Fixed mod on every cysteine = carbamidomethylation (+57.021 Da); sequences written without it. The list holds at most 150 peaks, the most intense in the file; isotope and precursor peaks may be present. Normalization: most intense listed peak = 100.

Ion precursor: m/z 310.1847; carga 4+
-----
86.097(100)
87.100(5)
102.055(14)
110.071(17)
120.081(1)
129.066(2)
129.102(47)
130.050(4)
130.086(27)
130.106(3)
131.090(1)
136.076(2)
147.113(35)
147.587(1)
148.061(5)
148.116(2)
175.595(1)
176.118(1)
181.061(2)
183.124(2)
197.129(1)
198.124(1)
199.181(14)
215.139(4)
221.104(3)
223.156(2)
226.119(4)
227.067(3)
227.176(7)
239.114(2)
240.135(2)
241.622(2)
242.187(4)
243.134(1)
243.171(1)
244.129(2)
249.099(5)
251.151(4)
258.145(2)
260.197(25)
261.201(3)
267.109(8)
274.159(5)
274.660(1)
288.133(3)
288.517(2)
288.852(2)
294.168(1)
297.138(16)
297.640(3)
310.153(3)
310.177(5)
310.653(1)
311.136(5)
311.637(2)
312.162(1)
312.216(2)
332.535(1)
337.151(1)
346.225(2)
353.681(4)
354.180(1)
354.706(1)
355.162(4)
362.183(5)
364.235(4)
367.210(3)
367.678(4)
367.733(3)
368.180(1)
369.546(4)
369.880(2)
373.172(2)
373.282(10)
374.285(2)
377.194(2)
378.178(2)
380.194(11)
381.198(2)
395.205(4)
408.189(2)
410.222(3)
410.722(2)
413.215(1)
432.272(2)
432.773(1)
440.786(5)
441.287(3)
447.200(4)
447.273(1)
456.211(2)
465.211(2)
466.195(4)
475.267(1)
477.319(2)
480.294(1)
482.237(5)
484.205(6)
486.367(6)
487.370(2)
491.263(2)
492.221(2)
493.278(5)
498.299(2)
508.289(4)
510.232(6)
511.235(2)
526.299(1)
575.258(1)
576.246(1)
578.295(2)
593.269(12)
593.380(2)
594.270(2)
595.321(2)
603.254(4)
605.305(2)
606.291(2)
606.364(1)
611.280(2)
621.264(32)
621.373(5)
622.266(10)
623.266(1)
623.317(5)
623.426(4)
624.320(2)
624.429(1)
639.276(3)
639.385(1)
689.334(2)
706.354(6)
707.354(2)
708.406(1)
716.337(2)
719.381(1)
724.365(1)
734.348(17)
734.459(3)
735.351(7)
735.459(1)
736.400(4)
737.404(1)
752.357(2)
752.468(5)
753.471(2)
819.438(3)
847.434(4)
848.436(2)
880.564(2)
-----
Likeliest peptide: IEN[Deamidated]KEHLILK - 99%
Elemental formula: C56H96N14O17 | Monoisotopic mass: 1236.7078 Da | Share of listed intensity explained: 65% | Bond coverage: 8 of 9 | Stretches of unproven order: I1-E2
Matched peaks:
86.097  imm(L/I)
129.102  y1-H2O+
147.113  y1+
130.086  y1-NH3+
260.197  y2+
734.348  b6-H2O+
110.071  imm(H)
199.181  LI-CO internal
102.055  imm(E)
380.194  EHL internal
373.282  y3+
267.109  EH internal
227.176  LI internal
735.351  b6-H2O+ 13C
510.232  N[Deamidated]KEH internal
486.367  y4+
249.099  EH-H2O internal
752.468  y6+
362.183  EHL-H2O internal
87.100  imm(L/I) 13C
440.786  y7++
493.278  EHLI internal
215.139  a2+
355.162  EN[Deamidated]K-H2O internal
242.187  y2-H2O+
251.151  HL internal
508.289  KEHL internal
623.426  y5+
364.235  HLI internal
847.434  b7-H2O+
395.205  KEH internal
367.678  b6-H2O++
734.459  y6-H2O+
261.201  y2+ 13C
441.287  y7++ 13C
367.733  y6-H2O++
130.106  y1-H2O+ 13C
244.129  N[Deamidated]K internal
148.116  y1+ 13C
312.216  y5++
753.471  y6+ 13C
880.564  y7+
223.156  HL-CO internal
848.436  b7-H2O+ 13C
752.357  b6+
374.285  y3+ 13C
381.198  EHL internal 13C
373.172  EN[Deamidated]K internal
432.272  y7-NH3++
487.370  y4+ 13C
240.135  KE-H2O internal
498.299  y8++
511.235  N[Deamidated]KEH internal 13C
477.319  HLIL internal
258.145  KE internal
239.114  EH-CO internal
377.194  KEH-H2O internal
243.134  b2+
332.535  y8+++
624.429  y5+ 13C
243.171  y2-NH3+
724.365  a6+
368.180  b6-H2O++ 13C
131.090  y1-NH3+ 13C
735.459  y6-H2O+ 13C
432.773  y7-NH3++ 13C

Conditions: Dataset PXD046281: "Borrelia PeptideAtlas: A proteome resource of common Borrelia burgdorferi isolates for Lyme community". The sample comes from Borreliella burgdorferi. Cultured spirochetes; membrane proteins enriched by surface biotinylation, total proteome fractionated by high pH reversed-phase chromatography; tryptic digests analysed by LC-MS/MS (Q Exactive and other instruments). Conditions of this sample: run type: fraction series; strain: B31-5A4; extract: total proteome, high pH reversed-phase fractionation; fraction: fraction 12.